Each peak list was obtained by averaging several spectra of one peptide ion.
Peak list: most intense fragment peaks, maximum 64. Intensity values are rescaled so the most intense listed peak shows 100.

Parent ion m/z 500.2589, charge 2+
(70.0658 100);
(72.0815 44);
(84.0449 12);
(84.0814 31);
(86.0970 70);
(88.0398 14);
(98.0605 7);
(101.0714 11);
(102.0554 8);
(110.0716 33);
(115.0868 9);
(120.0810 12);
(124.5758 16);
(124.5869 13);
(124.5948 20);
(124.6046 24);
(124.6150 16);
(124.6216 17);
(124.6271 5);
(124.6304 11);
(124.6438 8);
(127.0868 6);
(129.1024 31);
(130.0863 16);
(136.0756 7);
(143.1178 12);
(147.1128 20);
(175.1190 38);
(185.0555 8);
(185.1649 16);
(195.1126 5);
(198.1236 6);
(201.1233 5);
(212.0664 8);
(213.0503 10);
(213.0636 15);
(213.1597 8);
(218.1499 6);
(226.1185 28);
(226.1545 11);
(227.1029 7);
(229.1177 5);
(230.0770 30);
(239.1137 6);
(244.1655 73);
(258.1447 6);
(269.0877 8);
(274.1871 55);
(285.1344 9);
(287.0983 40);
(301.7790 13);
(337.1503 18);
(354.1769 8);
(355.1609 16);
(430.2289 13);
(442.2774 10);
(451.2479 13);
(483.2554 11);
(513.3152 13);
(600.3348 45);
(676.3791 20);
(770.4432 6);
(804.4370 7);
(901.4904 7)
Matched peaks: [(147.1128, "y_1"), (244.1655, "y_2"), (430.2289, "y_4"), (600.3348, "y_6"), (770.4432, "y_8"), (230.0770, "b_2"), (287.0983, "b_3"), (129.1024, "y_1-H2O"), (130.0863, "y_1-NH3"), (226.1545, "y_2-H2O"), (212.0664, "b_2-H2O"), (213.0503, "b_2-NH3"), (269.0877, "b_3-H2O"), (88.0398, "a_1"), (70.0658, "P immonium"), (84.0449, "E-H2O immonium"), (84.0814, "K-NH3 immonium"), (86.0970, "L/I immonium"), (102.0554, "E immonium")]
ID: DNGIGIGEPK (0.99)
Intensity explained: 47% | Bonds covered: 6 of 9 | Protein: Nitrate/nitrite sensor protein NarQ (narQ, P27896) | Position in protein: 508-517 | Organism: Escherichia coli

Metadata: This one is from Escherichia coli. Fragmented by HCD.